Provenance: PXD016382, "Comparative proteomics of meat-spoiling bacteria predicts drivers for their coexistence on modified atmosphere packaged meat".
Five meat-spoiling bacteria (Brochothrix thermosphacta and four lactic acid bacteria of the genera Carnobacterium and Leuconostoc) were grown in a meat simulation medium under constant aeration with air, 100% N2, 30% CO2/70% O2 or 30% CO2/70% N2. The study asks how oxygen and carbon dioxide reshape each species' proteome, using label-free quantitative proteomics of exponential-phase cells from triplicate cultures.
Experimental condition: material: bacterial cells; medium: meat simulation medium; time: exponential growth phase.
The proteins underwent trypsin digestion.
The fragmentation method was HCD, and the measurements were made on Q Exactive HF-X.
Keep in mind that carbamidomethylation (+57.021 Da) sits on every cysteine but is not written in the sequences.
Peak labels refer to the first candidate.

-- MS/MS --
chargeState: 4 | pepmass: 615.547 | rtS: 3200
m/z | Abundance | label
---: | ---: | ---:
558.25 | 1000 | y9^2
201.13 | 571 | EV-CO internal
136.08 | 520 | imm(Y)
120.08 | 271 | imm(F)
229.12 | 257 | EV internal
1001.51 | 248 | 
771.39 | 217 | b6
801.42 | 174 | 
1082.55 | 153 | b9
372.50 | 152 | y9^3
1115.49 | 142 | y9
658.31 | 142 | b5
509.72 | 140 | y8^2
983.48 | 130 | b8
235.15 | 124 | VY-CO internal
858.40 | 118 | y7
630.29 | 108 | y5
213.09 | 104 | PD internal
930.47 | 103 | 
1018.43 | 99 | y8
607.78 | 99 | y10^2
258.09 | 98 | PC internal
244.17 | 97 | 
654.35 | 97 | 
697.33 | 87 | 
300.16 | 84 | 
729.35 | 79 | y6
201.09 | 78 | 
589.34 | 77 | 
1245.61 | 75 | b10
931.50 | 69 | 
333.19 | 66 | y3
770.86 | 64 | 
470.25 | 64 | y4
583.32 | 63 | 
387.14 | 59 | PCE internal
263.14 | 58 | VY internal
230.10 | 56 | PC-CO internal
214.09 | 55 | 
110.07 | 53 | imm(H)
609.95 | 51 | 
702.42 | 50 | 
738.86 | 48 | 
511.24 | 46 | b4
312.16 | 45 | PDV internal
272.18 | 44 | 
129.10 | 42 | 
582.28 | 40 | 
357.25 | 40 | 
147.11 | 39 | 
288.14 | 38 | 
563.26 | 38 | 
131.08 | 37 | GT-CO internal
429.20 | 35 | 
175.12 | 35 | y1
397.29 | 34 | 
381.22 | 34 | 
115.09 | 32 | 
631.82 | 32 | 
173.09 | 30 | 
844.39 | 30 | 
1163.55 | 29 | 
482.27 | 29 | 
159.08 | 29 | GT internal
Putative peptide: IEMHFLPDVYVPCEVCHGTR, secure
PTMs: only the fixed ones | Molecular formula: C108H163N29O31S3 | Bonds covered: 14 of 19 | Precursor neutral mass: 2458.159 Da | Order not shown by the fragments: I1-H4, P7-D8, G18-T19